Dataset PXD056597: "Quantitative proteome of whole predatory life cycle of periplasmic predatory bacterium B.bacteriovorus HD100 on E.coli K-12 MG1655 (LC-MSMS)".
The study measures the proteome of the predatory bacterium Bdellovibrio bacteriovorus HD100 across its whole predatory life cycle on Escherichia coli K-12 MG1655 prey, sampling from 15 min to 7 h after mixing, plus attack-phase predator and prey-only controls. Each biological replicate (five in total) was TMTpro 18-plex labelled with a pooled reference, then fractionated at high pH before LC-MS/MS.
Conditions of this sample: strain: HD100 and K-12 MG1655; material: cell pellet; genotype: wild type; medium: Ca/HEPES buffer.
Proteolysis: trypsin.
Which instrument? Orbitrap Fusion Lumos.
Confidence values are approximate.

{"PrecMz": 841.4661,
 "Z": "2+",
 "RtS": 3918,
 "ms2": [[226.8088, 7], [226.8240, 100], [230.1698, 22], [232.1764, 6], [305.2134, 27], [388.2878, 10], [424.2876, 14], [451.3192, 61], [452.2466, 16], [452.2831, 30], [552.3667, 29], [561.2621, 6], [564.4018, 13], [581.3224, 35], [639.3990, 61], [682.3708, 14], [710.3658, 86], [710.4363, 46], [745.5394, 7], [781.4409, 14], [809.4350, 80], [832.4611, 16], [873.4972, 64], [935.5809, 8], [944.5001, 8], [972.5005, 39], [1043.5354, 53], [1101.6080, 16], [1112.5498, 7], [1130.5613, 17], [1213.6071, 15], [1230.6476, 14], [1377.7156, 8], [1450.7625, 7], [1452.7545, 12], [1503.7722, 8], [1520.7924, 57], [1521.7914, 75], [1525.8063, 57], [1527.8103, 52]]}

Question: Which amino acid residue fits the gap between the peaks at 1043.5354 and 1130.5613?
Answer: Delta = 87.0259; match: serine (S) (residue mass 87.0320).

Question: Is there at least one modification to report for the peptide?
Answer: Yes. The peptide carries the following: a TMTpro tag on the N-terminus and a TMTpro tag on K9.

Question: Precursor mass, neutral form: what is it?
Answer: Neutral mass = 2 × (m/z − 1.00728) = 1680.918 Da.

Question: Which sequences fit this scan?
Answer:
- [TMTpro]-FEEVYASTK[TMTpro] (confidence 0.99)

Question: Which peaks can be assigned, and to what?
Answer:
m/z 710.37: b3+
m/z 809.44: b4+
m/z 873.50: y5+
m/z 639.40: y3+
m/z 451.32: y1+
m/z 1043.54: b6+
m/z 710.44: y4+
m/z 972.50: b5+
m/z 581.32: b2+
m/z 452.28: b1+
m/z 552.37: y2+
m/z 305.21: cleaved tag
m/z 1130.56: b7+
m/z 1101.61: y7+
m/z 832.46: parent-H2O++
m/z 1213.61: b8-H2O+
m/z 682.37: a3+
m/z 424.29: a1+
m/z 1230.65: y8+
m/z 781.44: a4+
m/z 944.50: a5+
m/z 1112.55: b7-H2O+

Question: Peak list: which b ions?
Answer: b1, b2, b3, b4, b5, b6 and b7.